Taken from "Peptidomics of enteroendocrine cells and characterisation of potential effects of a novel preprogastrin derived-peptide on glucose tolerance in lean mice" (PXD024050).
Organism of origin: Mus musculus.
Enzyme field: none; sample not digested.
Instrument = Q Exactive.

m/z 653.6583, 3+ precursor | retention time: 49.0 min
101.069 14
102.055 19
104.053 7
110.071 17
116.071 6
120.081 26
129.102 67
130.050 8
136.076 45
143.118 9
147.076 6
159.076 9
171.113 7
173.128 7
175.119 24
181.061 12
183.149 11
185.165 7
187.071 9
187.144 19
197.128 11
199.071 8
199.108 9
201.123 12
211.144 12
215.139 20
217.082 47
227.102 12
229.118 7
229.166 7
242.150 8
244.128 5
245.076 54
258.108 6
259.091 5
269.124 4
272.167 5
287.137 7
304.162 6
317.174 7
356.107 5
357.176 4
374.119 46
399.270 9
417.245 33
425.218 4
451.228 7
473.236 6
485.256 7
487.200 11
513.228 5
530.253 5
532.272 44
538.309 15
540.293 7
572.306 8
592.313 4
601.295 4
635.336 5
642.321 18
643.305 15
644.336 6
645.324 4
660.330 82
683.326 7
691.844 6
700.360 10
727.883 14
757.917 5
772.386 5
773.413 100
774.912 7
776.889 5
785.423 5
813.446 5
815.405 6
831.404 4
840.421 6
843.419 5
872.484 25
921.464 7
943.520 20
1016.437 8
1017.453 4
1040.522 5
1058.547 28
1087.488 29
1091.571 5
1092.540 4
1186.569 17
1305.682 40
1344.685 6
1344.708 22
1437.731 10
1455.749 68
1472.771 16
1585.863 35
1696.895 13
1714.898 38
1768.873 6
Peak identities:
  175.119 y1
  304.162 y2
  417.245 y3
  532.272 y4
  660.330 y5
  773.413 y6
  872.484 y7
  943.520 y8
  1058.547 y9
  1344.708 y12
  1472.771 y13
  1585.863 y14
  1714.898 y15
  572.306 y15(3+)
  245.076 b2
  374.119 b3
  487.200 b4
  1087.488 b10
  1186.569 b11
  287.137 y2-NH3
  642.321 y5-H2O
  643.305 y5-NH3
  635.336 y11-H2O(2+)
  1455.749 y13-NH3
  727.883 y13-H2O(2+)
  1696.895 y15-H2O
  356.107 b3-H2O
  217.082 a2
  143.118 int AV-CO
  159.076 int GT
  171.113 int AV
  187.071 int DA
  201.123 int DL-CO
  229.118 int DL
  242.150 int IQ
  244.128 int KD
  259.091 int EE
  357.176 int IQD
  102.055 E immonium
Possible identities:
- DEEIQGTKDAVIQDLER: 0.99
Chemical formula: C81H135N23O33
Error: -3.2 ppm
Explained intensity: 60%
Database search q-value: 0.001
Observed mass: 1957.953 Da